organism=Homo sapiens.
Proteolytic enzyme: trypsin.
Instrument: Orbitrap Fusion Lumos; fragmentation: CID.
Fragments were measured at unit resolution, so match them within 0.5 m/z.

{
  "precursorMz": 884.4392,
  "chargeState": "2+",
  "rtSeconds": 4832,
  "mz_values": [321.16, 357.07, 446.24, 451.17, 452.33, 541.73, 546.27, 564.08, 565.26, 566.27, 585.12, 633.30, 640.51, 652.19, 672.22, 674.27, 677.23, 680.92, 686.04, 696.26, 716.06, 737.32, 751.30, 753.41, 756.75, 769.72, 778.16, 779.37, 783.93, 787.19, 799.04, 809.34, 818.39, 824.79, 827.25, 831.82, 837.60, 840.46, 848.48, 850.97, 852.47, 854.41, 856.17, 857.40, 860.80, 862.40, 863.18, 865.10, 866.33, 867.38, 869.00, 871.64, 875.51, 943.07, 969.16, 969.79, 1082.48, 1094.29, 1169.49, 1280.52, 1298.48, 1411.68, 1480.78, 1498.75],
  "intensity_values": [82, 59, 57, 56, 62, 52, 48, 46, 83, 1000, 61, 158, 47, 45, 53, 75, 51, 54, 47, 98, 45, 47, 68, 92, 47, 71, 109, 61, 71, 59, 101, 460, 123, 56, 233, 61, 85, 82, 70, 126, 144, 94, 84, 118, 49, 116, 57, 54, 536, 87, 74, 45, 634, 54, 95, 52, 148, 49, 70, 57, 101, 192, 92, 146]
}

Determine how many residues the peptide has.
The peptide has 13 residues.

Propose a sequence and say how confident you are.
#1 [TMTpro]-FAESTEISELSHN, 99%

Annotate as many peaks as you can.
357.07 y3 | 652.19 b3 | 799.04 y7 | 809.34 b12-18^2+ | 818.39 b12^2+ | 840.46 b5 | 875.51 precursor-18^2+ | 969.16 b6 | 1082.48 b7 | 1169.49 b8 | 1280.52 b9-18 | 1298.48 b9 | 1411.68 b10 | 1480.78 b11-18 | 1498.75 b11

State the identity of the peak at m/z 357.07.
m/z 357.07 is labelled y3, which refers to the last 3 residues (SHN), charge 1+.

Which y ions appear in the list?
y3 and y7.

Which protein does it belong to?
Thioredoxin domain-containing protein 12 (TXNDC12, O95881), residues 76 to 88.